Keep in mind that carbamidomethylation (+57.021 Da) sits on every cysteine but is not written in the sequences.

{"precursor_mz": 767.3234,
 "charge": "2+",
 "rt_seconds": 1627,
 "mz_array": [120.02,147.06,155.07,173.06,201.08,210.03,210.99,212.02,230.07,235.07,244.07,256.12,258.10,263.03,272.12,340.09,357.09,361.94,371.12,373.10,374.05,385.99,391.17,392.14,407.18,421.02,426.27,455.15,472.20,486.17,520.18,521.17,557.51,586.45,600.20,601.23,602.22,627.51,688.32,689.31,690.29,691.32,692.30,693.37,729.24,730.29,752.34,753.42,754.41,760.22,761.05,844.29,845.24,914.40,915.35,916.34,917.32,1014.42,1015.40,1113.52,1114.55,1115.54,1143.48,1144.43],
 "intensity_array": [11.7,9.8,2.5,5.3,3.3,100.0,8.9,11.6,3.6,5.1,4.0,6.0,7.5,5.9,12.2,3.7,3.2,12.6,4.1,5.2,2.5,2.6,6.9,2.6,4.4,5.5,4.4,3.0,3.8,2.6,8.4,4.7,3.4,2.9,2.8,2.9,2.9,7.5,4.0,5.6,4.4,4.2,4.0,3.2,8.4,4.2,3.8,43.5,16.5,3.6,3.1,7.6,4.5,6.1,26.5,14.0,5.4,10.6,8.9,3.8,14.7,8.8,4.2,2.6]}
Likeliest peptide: FDQEVADENDDTK(+8) (prob. 99%)
PTMs: a heavy SILAC label on K13
Theoretical neutral mass: 1532.6358 Da
Mass error: -2.3 ppm
Explained intensity: 24%
Backbone bonds with an ion: 11 of 12
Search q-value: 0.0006
Protein match: Phosphatidylinositol 4-kinase STT4 (STT4, P37297)
Location: 277-289
Protein's organism: Saccharomyces cerevisiae
Precursor neutral mass: 1532.632 Da
Ions assigned: 155.07 is y1, 256.12 is y2, 371.12 is y3, 486.17 is y4, 600.20 is y5, 729.24 is y6, 844.29 is y7, 915.35 is y8, 1014.42 is y9, 1143.48 is y10, 263.03 is b2, 391.17 is b3, 520.18 is b4, 690.29 is b6, 373.10 is b3-H2O, 601.23 is b5-H2O, 235.07 is a2, 392.14 is b3 M+1, 730.29 is y6 M+1, 845.24 is y7 M+1, 1144.43 is y10 M+1

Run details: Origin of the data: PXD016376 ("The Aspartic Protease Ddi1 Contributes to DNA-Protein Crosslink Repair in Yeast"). Taxonomy: Saccharomyces cerevisiae. Chromatin pellets in 8 M urea, reduced/alkylated, Benzonase plus LysC then trypsin digestion, C18 desalting; 50 cm C18 nano-LC (nLC1000) on Orbitrap Fusion, HCD/EThcD fragmentation, ion-trap MS/MS, SILAC quantification. Conditions of this sample: material: chromatin fraction. Enzyme used for proteolysis: trypsin. Measured on Orbitrap Fusion (HCD). Expect fragment mass errors of up to 0.5 m/z.